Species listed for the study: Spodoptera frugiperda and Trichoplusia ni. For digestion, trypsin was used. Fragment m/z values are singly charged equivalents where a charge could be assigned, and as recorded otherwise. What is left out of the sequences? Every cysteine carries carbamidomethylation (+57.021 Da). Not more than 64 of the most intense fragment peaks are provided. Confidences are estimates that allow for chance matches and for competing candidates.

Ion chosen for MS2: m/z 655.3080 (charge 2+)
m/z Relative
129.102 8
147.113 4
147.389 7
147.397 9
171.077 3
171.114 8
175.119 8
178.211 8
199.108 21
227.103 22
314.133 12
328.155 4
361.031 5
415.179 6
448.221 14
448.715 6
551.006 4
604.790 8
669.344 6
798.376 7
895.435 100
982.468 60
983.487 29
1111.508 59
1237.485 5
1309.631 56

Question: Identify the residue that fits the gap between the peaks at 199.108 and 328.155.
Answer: Observed 129.047, residue mass 129.043, matched to glutamate (E).

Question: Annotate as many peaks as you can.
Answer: 175.119 y1 +R; 669.344 y5; 798.376 y6 +E; 895.435 y7 +P; 448.221 y7++; 982.468 y8 +S; 1111.508 y9 +E; 604.790 y10++ +P; 199.108 b2 +TP; 328.155 b3 +E; 415.179 b4 +S; 171.114 a2; 227.103 internal-PE; 314.133 internal-PES

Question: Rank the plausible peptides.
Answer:
1. TPESPEMSYIR | 99%

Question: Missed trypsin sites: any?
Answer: No missed sites.

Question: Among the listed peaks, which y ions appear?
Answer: y1, y5, y6, y7, y8, y9 and y10.

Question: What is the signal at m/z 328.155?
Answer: At m/z 328.155: b3, corresponding to the first 3 residues (TPE), charge 1+.

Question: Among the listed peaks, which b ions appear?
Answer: b2, b3 and b4.